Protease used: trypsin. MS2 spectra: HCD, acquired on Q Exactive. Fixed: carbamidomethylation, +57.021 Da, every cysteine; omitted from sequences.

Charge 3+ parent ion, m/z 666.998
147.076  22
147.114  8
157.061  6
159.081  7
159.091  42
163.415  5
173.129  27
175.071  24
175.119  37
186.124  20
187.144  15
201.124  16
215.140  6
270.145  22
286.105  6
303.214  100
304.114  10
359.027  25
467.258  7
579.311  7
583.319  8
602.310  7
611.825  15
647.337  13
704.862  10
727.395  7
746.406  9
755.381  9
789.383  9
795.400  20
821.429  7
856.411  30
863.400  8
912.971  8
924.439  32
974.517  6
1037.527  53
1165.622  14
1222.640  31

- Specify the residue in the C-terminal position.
  It is arginine (R).

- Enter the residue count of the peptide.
  The peptide is 17 residues long.

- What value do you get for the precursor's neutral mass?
  From (m/z − 1.00728) × 3 we get 1997.972 Da.

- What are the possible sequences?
  1) SSISDTWGKLEETFDKR [firm]

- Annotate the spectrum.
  [(303.214, "y2"), (1037.527, "y8"), (159.091, "immonium W"), (175.119, "y1"), (924.439, "y7"), (1222.640, "y10"), (856.411, "y14^2"), (173.129, "SI-CO internal"), (175.071, "b2"), (147.076, "a2"), (270.145, "b3-H2O"), (186.124, "GK internal"), (795.400, "y6"), (201.124, "SI internal"), (611.825, "y10^2"), (1165.622, "y9"), (304.114, "SDT internal"), (704.862, "y11^2"), (755.381, "y12^2"), (583.319, "y9^2"), (912.971, "y15^2"), (157.061, "b2-H2O"), (286.105, "SDT-H2O internal")]

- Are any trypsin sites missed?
  Cleavage was missed after K9 and K16, for a total of 2.